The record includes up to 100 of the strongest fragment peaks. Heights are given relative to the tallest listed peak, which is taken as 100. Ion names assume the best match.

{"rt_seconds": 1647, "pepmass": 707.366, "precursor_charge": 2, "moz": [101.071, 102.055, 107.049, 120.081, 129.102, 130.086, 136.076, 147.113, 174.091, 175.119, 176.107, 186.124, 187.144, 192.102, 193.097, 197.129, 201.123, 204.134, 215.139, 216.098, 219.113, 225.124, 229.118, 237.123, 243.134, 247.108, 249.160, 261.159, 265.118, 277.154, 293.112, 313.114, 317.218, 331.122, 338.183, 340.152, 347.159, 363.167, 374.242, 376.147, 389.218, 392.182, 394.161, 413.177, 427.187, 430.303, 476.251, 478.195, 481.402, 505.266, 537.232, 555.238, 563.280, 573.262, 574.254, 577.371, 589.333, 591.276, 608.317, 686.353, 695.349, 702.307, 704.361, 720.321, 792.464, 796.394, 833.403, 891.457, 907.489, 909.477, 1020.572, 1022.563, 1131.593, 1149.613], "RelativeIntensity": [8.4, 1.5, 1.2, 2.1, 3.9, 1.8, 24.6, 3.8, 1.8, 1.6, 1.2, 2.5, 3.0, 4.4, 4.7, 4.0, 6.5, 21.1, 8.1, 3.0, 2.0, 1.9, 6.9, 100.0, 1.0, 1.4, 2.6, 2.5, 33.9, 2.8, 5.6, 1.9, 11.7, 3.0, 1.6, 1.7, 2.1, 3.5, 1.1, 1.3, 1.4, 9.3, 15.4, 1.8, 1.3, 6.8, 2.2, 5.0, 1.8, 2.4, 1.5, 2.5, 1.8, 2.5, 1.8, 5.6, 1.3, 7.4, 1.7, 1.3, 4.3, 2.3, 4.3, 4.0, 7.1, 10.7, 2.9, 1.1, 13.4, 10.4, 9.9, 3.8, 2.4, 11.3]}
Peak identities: 101.071 = Imm-Q | 102.055 = Imm-E | 120.081 = Imm-F | 129.102 = y_1-18 | 130.086 = y_1-17 | 136.076 = Imm-Y | 147.113 = y_1 | 186.124 = y_2-18 | 201.123 = ID-28 internal | 204.134 = y_2 | 215.139 = EI-28 internal | 216.098 = SQ internal | 225.124 = EI-18 internal | 229.118 = ID internal | 237.123 = a_2 | 243.134 = EI internal | 247.108 = b_2-18 | 261.159 = FL internal | 265.118 = b_2 | 293.112 = YE internal | 313.114 = DSQ-18 internal | 317.218 = y_3 | 331.122 = DSQ internal | 363.167 = SQF internal | 374.242 = FLI internal | 376.147 = b_3-18 | 389.218 = QFL internal | 394.161 = b_3 | 430.303 = y_4 | 476.251 = SQFL internal | 478.195 = DSQF internal | 577.371 = y_5 | 792.464 = y_7 | 907.489 = y_8 | 1020.572 = y_9 | 1149.613 = y_10
Candidate peptides: {"TYEIDSQFLIGK": "firm, 99%"}
Modified residues: none
Molecular formula: C65H100N14O21
Theoretical neutral mass: 1412.7187 Da
Cleavages seen: 9 of 11
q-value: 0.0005
Neutral mass: 1412.717 Da

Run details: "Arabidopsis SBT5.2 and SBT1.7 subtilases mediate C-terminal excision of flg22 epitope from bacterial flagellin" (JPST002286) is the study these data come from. The sample: organism: Arabidopsis thaliana; strain: Columbia; material: native 2D gel piece of submerged culture medium; genotype: wild type; medium: B5 liquid medium with 1% sucrose; extract: in-gel Lys-C/trypsin digest. Digest: trypsin. How were the spectra acquired? On Q Exactive, using HCD.